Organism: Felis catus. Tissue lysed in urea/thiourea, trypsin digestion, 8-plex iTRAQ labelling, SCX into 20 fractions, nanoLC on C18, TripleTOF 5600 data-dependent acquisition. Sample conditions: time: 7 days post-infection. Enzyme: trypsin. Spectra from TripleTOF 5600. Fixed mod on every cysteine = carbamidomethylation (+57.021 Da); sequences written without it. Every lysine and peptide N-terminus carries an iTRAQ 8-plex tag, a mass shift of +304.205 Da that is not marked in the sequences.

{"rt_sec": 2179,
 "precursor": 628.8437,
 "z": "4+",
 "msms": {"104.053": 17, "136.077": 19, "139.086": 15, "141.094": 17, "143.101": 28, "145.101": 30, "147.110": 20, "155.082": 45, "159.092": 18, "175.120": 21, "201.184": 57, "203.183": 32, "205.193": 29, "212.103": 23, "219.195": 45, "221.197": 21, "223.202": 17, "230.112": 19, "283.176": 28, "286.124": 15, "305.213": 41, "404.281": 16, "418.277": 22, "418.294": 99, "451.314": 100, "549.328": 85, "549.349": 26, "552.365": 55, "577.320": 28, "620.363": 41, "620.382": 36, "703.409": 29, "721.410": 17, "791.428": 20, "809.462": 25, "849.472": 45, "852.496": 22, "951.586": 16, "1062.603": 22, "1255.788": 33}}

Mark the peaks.
451.314 y(1) +K | 552.365 y(2) +T | 809.462 y(4) +EQ | 1062.603 y(7) +PGV | 418.294 b(1) +L | 549.328 b(2) +M | 620.382 b(3) +A | 721.410 b(4) +T | 849.472 b(5) +Q | 703.409 b(4)-H2O | 155.082 internal-GP | 212.103 internal-GPG | 230.112 internal-TQ | 104.053 M immonium | 305.213 intact tag

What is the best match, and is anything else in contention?
LMATQMTAAGLGPGVEQTK (confidence 0.99)